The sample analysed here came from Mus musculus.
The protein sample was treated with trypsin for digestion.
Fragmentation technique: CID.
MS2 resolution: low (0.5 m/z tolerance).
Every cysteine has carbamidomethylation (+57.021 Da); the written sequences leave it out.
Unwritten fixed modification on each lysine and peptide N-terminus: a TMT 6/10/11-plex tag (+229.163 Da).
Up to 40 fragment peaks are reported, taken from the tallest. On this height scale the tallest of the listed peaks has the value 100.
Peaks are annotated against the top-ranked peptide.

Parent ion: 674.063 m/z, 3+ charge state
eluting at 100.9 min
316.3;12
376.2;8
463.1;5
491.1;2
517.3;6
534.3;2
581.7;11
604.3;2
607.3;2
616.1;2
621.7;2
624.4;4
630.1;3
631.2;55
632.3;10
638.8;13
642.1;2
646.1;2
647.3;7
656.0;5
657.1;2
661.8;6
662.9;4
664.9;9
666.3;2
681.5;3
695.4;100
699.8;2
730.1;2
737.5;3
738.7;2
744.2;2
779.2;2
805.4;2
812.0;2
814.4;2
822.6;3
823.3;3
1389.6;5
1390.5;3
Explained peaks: [(376.2, "y1"), (463.1, "y2"), (534.3, "y3"), (631.2, "y4"), (316.3, "y4²⁺"), (642.1, "b4"), (805.4, "b5"), (581.7, "b8²⁺"), (638.8, "b9²⁺"), (1389.6, "b10"), (695.4, "b10²⁺"), (779.2, "b12²⁺"), (624.4, "b4-H2O"), (632.3, "y4 isotope"), (1390.5, "b10 isotope")]
Call: VSLLYDLENLPASK (very strong, 99%)
Molecular formula: C87[13C]8H156N18[15N]2O27
Explained intensity: 74%
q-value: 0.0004
Stretches of unproven order: V1-L4, D6-E8